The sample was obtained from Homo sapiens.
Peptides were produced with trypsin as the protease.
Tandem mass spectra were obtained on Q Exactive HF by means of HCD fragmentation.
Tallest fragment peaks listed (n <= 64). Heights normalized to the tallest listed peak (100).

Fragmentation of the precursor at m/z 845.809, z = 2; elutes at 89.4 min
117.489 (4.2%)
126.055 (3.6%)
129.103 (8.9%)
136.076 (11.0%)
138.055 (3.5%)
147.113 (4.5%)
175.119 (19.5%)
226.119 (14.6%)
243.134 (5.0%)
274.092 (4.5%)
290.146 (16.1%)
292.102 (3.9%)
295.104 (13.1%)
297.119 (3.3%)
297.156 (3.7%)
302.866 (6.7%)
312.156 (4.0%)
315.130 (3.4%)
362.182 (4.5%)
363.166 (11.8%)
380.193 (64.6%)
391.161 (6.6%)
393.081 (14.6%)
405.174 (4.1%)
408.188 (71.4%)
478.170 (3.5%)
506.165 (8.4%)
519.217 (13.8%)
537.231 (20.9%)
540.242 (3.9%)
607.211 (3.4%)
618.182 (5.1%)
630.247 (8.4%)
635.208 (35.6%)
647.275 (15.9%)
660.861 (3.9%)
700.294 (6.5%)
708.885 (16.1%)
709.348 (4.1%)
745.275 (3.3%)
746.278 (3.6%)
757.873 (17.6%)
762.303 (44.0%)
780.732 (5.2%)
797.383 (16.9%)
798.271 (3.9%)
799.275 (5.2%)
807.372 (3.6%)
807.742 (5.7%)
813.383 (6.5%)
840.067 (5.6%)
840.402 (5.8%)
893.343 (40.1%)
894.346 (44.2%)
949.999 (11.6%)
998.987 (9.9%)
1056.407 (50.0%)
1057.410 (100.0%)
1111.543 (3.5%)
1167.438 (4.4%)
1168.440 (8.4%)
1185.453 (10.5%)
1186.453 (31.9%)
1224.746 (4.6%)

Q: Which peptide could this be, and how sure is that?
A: [Gln->pyro-Glu]-QNS[Phospho]LEYMDQNDDR
P(correct): 99%

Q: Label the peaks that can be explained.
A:
immonium Y 136.076
y1 175.119
internal LE 243.134
y2 290.146
b3-H3PO4 295.104
b3 393.081
y3 405.174
b4-H3PO4 408.188
a4 478.170
b4 506.165
y4 519.217
b5-H3PO4 537.231
a5 607.211
b5-NH3 618.182
y5-NH3 630.247
b5 635.208
y5 647.275
b6-H3PO4 700.294
y6-NH3 745.275
y6 762.303
b6 798.271
y7 893.343
y7 M+1 894.346
y8 1056.407
y9-H2O 1167.438
y9 1185.453

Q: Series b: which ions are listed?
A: b3, b4, b5 and b6.

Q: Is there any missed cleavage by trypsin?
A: There are none.